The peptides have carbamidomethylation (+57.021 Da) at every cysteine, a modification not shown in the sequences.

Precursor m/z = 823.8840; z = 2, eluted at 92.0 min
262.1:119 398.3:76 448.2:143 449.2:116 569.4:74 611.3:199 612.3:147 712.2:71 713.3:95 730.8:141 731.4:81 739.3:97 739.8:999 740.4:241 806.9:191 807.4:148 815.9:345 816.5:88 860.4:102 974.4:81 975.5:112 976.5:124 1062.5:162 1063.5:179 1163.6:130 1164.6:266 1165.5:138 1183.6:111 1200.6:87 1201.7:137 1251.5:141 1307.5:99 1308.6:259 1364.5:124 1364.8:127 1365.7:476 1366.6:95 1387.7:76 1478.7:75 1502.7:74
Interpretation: AVLGGSTSDFTYWDK
Probability: 0.90
PTMs: none | Chemical formula: C75H107N17O25 | Mass error: -5.4 ppm | Bonds covered: 7 of 14 | Organism: Prymnesium parvum | Precursor neutral mass: 1645.753 Da
Identified fragments:
- 262.1: y2
- 448.2: y3
- 611.3: y4
- 712.2: y5
- 974.4: y7
- 739.3: y13(2+)
- 398.3: b5
- 569.4: b7-17

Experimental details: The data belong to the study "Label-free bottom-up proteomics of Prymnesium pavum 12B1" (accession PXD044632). Taxonomy: Prymnesium parvum. Experimental condition: strain: 12B1; material: lyophilized cell pellet; extract: tryptic peptides (urea/SDS lysate). Peptides were generated by digestion with trypsin. MS/MS on Orbitrap Fusion, fragmentation by CID. Fragments were measured at unit resolution, so match them within 0.5 m/z.